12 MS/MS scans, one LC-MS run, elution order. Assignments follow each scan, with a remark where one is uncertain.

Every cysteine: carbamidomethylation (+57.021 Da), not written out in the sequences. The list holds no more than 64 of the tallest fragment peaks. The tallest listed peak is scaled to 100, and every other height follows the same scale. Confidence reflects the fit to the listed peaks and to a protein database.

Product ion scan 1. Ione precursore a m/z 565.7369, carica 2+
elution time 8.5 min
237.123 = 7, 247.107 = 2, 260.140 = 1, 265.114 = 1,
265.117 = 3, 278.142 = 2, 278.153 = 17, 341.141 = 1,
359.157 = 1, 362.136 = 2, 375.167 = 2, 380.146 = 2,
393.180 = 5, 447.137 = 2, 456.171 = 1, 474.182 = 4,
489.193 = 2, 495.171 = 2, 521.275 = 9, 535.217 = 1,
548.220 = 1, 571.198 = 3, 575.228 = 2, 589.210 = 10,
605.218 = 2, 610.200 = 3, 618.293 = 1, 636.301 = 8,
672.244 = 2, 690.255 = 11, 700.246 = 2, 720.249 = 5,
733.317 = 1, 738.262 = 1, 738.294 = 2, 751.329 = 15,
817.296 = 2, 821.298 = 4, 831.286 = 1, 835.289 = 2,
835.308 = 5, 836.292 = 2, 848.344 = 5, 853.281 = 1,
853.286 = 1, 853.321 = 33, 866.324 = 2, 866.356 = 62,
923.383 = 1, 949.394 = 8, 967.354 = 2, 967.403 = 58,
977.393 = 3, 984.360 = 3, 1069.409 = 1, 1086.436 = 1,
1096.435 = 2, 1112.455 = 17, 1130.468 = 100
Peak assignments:
- 278.153: y2
- 393.180: y3
- 521.275: y4
- 636.301: y5
- 751.329: y6
- 866.356: y7
- 967.403: y8
- 265.117: b2
- 380.146: b3
- 495.171: b4
- 610.200: b5
- 738.294: b6
- 853.321: b7
- 984.360: b8
- 375.167: y3-H2O
- 618.293: y5-H2O
- 733.317: y6-H2O
- 848.344: y7-H2O
- 949.394: y8-H2O
- 247.107: b2-H2O
- 362.136: b3-H2O
- 835.308: b7-H2O
- 836.292: b7-NH3
- 237.123: a2
- 1130.468: precursor
- 359.157: int DDK
- 447.137: int TDDD
- 474.182: int DDDK
Sequence: YTDDDKDMK (firm)
Monoisotopic mass: 1129.4598 Da | Mass error: -0.4 ppm | Bond coverage: 8 of 8 | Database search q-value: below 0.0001 | Protein's organism: Caulobacter vibrioides

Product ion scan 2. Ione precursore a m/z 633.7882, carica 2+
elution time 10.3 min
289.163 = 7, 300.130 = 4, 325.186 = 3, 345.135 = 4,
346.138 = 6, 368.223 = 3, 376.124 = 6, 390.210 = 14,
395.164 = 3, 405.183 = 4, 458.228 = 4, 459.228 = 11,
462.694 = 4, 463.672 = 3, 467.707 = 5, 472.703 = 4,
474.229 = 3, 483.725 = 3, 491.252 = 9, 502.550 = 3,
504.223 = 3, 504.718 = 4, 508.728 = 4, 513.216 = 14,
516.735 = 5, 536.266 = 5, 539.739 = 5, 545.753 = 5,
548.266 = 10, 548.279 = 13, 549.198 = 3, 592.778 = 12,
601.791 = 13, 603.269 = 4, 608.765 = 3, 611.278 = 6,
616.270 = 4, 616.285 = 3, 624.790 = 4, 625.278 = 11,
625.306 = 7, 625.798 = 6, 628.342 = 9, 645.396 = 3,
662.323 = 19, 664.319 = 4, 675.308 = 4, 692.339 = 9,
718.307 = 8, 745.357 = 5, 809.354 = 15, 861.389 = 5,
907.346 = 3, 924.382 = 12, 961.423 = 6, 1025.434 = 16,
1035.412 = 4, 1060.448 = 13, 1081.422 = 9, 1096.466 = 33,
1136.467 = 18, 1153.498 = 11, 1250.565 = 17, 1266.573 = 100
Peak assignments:
- 289.163: y2
- 390.210: y3
- 491.252: y4
- 548.279: y5
- 662.323: y6
- 809.354: y7
- 405.183: y7++
- 924.382: y8
- 462.694: y8++
- 1025.434: y9
- 513.216: y9++
- 1096.466: y10
- 1153.498: y11
- 458.228: b5
- 474.229: y4-NH3
- 745.357: y7-CH4SO
- 907.346: y8-NH3
- 504.223: y9-H2O++
- 539.739: y10-H2O++
- 1136.467: y11-NH3
- 325.186: b4-H2O
- 601.791: precursor-CH4SO++
- 624.790: precursor-H2O++
- 625.278: precursor-NH3++
- 1266.573: precursor
Sequence: LGATDM(+15.99)NGTTNR (firm)
Monoisotopic mass: 1265.5670 Da | Mass error: -4.1 ppm | Bond coverage: 10 of 11 | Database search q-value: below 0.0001 | Protein's organism: Caulobacter vibrioides

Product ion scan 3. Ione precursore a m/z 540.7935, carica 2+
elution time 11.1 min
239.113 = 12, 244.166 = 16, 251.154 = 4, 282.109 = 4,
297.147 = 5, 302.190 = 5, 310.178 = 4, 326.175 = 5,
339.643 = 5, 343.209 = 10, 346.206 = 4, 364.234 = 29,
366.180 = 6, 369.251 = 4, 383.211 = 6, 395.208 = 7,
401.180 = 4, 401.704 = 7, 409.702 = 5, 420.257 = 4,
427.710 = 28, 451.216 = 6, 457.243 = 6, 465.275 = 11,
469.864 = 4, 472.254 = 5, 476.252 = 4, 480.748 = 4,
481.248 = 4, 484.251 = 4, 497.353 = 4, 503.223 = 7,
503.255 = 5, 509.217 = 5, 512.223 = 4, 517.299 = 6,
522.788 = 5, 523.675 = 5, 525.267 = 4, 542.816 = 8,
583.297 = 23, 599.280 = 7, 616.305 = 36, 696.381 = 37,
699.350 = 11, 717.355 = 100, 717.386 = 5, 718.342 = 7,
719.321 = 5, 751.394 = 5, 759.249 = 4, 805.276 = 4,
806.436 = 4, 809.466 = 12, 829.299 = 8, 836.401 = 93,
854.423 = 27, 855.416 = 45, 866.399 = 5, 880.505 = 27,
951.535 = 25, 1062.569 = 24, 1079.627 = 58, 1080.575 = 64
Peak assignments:
- 343.209: y3
- 472.254: y4
- 616.305: y6
- 717.355: y7
- 427.710: y8++
- 484.251: y9++
- 364.234: b3
- 599.280: y6-NH3
- 699.350: y7-H2O
- 836.401: y8-H2O
- 1080.575: precursor
Sequence: LIHTGSEPAR (firm)
Monoisotopic mass: 1079.5724 Da | Mass error: +0.1 ppm | Bond coverage: 6 of 9 | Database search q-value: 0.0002 | Protein's organism: Caulobacter vibrioides
Probably mixed in: KAALIAEHAR/2 at m/z 540.32, with y5 583.297, y6 696.381, y7 809.466, y8 880.505, y9 951.535

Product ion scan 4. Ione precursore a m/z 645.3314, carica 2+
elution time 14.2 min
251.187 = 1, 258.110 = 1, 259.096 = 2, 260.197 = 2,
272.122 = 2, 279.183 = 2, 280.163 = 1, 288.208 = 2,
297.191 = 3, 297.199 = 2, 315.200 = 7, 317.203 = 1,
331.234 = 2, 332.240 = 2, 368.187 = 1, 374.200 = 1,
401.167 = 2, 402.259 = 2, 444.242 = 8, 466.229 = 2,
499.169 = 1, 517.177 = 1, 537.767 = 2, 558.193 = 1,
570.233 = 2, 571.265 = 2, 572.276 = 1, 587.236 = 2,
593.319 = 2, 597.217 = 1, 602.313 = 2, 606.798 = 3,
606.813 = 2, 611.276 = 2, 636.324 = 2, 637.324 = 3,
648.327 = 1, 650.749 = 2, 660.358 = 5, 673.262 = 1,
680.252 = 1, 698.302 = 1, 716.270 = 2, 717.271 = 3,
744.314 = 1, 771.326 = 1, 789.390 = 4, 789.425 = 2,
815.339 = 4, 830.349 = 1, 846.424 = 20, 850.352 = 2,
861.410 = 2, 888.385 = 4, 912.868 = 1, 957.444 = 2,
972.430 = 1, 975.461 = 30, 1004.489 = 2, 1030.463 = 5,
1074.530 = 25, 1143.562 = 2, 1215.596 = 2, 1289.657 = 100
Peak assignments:
- 260.197: y2
- 331.234: y3
- 660.358: y6
- 789.390: y7
- 846.424: y8
- 975.461: y9
- 1074.530: y10
- 537.767: y10++
- 315.200: b3
- 444.242: b4
- 888.385: b8
- 1030.463: b10
- 1143.562: b11
- 572.276: b11++
- 957.444: y9-H2O
- 297.191: b3-H2O
- 636.324: precursor-H2O++
- 1289.657: precursor
- 272.122: int EAA
- 401.167: int EEAA
Sequence: SKVEGEEEAALK (firm)
Monoisotopic mass: 1288.6511 Da | Mass error: -2.2 ppm | Bond coverage: 9 of 11 | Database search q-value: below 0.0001 | Protein's organism: Caulobacter vibrioides

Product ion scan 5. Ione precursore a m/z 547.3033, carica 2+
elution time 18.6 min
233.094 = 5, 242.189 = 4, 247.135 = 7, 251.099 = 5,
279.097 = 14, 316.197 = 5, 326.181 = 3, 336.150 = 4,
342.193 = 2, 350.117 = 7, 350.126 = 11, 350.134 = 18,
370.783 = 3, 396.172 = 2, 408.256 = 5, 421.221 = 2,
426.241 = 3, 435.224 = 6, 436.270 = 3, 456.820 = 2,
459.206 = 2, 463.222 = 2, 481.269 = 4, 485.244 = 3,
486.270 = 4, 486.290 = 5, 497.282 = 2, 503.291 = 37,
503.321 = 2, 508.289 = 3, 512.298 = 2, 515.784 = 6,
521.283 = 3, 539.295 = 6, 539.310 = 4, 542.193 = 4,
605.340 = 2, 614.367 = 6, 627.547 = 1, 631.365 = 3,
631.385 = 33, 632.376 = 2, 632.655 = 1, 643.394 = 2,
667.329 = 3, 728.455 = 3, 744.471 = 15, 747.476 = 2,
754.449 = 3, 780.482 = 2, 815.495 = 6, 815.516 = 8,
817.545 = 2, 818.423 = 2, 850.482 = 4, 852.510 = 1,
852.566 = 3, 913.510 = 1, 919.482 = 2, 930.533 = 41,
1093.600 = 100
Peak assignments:
- 503.291: y4
- 631.385: y5
- 316.197: y5++
- 744.471: y6
- 815.516: y7
- 408.256: y7++
- 930.533: y8
- 279.097: b2
- 350.134: b3
- 463.222: b4
- 919.482: b8
- 486.270: y4-NH3
- 614.367: y5-NH3
- 913.510: y8-NH3
- 251.099: a2
- 435.224: a4
- 1093.600: precursor
Sequence: YDALKSQLR (firm)
Monoisotopic mass: 1092.5928 Da | Mass error: -0.6 ppm | Bond coverage: 6 of 8 | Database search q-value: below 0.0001 | Protein's organism: Caulobacter vibrioides

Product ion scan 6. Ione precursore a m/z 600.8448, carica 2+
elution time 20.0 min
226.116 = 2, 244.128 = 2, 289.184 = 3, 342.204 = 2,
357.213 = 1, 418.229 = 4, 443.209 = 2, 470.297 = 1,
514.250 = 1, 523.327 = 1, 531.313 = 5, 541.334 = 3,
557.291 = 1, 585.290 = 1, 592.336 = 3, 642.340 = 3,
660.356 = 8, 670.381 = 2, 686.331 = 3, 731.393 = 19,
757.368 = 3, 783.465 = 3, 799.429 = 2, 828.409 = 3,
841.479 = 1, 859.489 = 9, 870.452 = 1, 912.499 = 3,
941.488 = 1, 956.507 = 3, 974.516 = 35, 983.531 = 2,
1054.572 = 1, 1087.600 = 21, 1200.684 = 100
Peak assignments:
- 289.184: y3
- 418.229: y4
- 531.313: y5
- 660.356: y6
- 731.393: y7
- 859.489: y8
- 974.516: y9
- 1087.600: y10
- 342.204: b3
- 470.297: b4
- 541.334: b5
- 670.381: b6
- 783.465: b7
- 912.499: b8
- 983.531: b9
- 1054.572: b10
- 642.340: y6-H2O
- 841.479: y8-H2O
- 956.507: y9-H2O
- 523.327: b5-H2O
- 592.336: precursor-NH3++
- 1200.684: precursor
- 244.128: int DK
- 357.213: int IDK
Sequence: IIDKAELEAAK (firm)
Monoisotopic mass: 1199.6762 Da | Mass error: -0.9 ppm | Bond coverage: 10 of 10 | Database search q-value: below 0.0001 | Protein's organism: Caulobacter vibrioides

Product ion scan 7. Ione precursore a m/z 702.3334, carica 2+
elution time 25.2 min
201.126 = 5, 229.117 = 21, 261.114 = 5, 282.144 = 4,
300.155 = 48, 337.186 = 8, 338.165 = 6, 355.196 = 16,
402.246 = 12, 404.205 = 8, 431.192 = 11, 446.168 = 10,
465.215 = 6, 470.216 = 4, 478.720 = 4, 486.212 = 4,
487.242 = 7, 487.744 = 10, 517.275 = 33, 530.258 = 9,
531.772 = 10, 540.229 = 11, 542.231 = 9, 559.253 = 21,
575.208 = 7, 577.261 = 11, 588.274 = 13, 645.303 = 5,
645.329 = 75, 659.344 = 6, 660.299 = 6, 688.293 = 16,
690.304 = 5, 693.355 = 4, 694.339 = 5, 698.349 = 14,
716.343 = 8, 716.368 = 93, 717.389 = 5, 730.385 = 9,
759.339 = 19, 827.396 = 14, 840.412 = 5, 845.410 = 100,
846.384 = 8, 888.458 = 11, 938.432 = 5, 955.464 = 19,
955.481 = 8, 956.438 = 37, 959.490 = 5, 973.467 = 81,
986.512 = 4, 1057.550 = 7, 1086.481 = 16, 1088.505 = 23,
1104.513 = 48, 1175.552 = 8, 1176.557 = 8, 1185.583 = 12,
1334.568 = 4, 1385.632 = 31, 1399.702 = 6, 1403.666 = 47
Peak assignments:
- 402.246: y3
- 517.275: y4
- 645.329: y5
- 716.368: y6
- 845.410: y7
- 973.467: y8
- 487.242: y8++
- 1104.513: y9
- 1175.552: y10
- 588.274: y10++
- 229.117: b2
- 300.155: b3
- 431.192: b4
- 559.253: b5
- 688.293: b6
- 759.339: b7
- 698.349: y6-H2O
- 827.396: y7-H2O
- 955.464: y8-H2O
- 956.438: y8-NH3
- 478.720: y8-NH3++
- 1086.481: y9-H2O
- 282.144: b3-H2O
- 542.231: b5-NH3
- 201.126: a2
- 660.299: a6
- 446.168: int DAMQ
- 1176.557: y10 isotope
Sequence: LDAMQEAQDQVR (firm)
Monoisotopic mass: 1402.6511 Da | Mass error: +0.8 ppm | Bond coverage: 8 of 11 | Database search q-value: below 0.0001 | Protein's organism: Caulobacter vibrioides

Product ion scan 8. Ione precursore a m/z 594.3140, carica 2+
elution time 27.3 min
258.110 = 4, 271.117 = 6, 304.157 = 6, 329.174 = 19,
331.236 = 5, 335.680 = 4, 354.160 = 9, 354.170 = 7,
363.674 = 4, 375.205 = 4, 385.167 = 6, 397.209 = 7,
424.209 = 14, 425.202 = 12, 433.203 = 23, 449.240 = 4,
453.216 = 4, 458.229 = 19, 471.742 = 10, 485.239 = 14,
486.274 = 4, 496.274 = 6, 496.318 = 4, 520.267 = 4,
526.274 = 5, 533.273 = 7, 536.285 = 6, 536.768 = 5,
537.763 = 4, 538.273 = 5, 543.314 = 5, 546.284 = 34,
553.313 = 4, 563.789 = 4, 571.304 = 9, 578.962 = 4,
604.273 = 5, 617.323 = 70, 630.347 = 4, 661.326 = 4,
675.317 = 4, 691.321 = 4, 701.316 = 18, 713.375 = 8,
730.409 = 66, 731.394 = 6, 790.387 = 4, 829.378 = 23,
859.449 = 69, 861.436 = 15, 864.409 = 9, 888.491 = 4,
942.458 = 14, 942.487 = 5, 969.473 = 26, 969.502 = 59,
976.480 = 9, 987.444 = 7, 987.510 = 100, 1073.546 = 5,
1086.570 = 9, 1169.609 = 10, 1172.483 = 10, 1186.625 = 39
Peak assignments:
- 304.157: y2
- 433.203: y3
- 546.284: y4
- 617.323: y5
- 730.409: y6
- 859.449: y7
- 987.510: y8
- 1086.570: y9
- 458.229: b4
- 571.304: b5
- 713.375: y6-NH3
- 969.502: y8-H2O
- 543.314: a5
- 258.110: int QE
Sequence: TVQELALEER (firm)
Monoisotopic mass: 1186.6194 Da | Mass error: -5.0 ppm | Bond coverage: 8 of 9 | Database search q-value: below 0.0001 | Protein's organism: Caulobacter vibrioides
Probably mixed in: MLLGAPNDAER/2 at m/z 593.80, with b5 486.274, y6 701.316, y8 829.378, y9 942.458

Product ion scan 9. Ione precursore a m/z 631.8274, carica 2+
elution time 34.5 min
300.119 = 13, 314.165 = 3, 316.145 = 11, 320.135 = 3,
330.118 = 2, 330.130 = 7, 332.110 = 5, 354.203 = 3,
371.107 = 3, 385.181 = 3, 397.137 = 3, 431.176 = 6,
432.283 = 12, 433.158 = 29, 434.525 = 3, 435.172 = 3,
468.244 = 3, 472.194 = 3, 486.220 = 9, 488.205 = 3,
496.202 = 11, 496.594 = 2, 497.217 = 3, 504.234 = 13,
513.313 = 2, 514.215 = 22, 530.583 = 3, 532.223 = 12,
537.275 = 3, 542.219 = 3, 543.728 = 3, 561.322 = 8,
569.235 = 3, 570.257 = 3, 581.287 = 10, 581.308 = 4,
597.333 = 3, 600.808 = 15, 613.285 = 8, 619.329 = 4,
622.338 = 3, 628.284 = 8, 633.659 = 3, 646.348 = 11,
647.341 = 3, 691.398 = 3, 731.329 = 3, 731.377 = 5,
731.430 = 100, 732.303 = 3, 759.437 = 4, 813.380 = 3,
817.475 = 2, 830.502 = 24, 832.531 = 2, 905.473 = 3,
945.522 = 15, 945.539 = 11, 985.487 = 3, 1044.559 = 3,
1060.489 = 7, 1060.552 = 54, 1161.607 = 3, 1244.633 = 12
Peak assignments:
- 432.283: y4
- 561.322: y5
- 731.430: y7
- 830.502: y8
- 945.522: y9
- 1060.552: y10
- 1161.607: y11
- 581.308: y11++
- 433.158: b4
- 532.223: b5
- 300.119: b3-H2O
- 514.215: b5-H2O
- 613.285: b6-H2O
- 504.234: a5
- 330.130: int DDV
- 332.110: int TDD
- 431.176: int TDDV
Sequence: TTDDVVAELTAK (firm)
Monoisotopic mass: 1261.6402 Da | Mass error: +0.1 ppm | Bond coverage: 7 of 11 | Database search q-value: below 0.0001 | Protein's organism: Caulobacter vibrioides

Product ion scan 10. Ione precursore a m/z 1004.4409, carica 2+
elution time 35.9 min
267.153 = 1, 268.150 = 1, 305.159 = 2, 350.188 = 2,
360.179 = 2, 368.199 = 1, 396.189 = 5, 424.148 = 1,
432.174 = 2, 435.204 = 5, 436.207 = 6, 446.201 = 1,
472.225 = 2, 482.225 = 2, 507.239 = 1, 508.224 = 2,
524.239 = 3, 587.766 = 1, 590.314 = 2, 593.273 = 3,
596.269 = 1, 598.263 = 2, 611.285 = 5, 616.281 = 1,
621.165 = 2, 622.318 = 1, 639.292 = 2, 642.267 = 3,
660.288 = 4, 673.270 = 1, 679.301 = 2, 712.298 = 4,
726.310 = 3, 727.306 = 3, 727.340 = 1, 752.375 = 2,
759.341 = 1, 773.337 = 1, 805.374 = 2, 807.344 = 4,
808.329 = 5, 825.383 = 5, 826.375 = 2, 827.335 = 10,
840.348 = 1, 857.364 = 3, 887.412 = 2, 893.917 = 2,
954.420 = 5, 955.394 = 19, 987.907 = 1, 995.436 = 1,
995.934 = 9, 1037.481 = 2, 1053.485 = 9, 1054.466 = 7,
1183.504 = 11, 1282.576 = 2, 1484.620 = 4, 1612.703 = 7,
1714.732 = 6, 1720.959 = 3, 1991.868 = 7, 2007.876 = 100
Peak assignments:
- 435.204: y3
- 598.263: y4
- 712.298: y5
- 827.335: y6
- 955.394: y7
- 1054.466: y8
- 1183.504: y9
- 1282.576: y10
- 1484.620: y12
- 1612.703: y13
- 857.364: y14++
- 396.189: b3
- 611.285: b5
- 726.310: b6
- 825.383: b7
- 954.420: b8
- 1053.485: b9
- 593.273: b5-H2O
- 267.153: a2
- 368.199: a3
- 995.436: precursor-H2O++
- 995.934: precursor-NH3++
- 2007.876: precursor
- 432.174: int TQSD
Sequence: FFTQSDVEVQDNYMER (firm)
Monoisotopic mass: 2006.8680 Da | Mass error: -0.4 ppm | Bond coverage: 12 of 15 | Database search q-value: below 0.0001 | Protein's organism: Caulobacter vibrioides

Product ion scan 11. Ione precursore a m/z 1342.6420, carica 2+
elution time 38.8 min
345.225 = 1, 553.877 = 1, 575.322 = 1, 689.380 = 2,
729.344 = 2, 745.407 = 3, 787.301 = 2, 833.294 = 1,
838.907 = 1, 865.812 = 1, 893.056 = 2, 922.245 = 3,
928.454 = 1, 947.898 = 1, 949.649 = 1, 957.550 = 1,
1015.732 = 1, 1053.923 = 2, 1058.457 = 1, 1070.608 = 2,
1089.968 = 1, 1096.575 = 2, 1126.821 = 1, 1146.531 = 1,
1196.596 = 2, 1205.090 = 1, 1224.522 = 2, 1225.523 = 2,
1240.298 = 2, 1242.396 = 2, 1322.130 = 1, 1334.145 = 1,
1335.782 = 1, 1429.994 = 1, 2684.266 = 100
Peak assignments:
- 345.225: y3
- 745.407: y7
- 957.550: y9
- 1224.522: b12
- 1334.145: precursor-NH3++
- 2684.266: precursor
- 1225.523: b12 isotope
Sequence: FEGQDTGSSLTTPDQYVIGNQTIGR (tentative)

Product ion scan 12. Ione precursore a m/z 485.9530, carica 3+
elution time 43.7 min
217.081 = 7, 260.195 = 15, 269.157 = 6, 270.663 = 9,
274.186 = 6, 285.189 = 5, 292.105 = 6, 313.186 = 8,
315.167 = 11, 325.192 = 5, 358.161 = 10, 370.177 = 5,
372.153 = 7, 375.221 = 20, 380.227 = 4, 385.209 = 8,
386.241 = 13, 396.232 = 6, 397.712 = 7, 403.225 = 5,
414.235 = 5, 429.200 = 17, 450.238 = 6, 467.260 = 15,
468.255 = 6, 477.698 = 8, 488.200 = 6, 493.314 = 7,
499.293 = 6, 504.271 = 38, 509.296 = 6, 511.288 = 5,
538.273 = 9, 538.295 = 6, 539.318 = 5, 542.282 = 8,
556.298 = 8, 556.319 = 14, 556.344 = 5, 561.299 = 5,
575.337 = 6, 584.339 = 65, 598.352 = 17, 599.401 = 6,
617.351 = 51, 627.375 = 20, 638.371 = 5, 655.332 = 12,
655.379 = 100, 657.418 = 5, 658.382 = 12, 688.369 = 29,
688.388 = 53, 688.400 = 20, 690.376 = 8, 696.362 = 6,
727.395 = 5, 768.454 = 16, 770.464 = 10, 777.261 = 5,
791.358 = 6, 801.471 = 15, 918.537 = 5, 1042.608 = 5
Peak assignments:
- 260.195: y2
- 375.221: y3
- 504.271: y4
- 617.351: y5
- 688.388: y6
- 801.471: y7
- 1042.608: y10
- 414.235: b4
- 584.339: b6
- 655.379: b7
- 768.454: b8
- 396.232: b4-H2O
- 467.260: b5-H2O
- 386.241: a4
- 556.344: a6
- 315.167: int DKA
- 358.161: int IED
- 429.200: int AIED
Sequence: GIDKAVAIAIEDIK (firm)
Monoisotopic mass: 1454.8344 Da | Mass error: +1.9 ppm | Bond coverage: 8 of 13 | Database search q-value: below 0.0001 | Protein's organism: Caulobacter vibrioides

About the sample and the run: Organism(s): Caulobacter vibrioides NA1000. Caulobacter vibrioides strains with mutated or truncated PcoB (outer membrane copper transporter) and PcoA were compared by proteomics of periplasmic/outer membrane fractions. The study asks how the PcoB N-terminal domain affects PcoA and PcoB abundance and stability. The sample: strain: NA1000; medium: PYE. Enzymatic digestion was performed using trypsin. The instrument in this experiment was timsTOF Pro.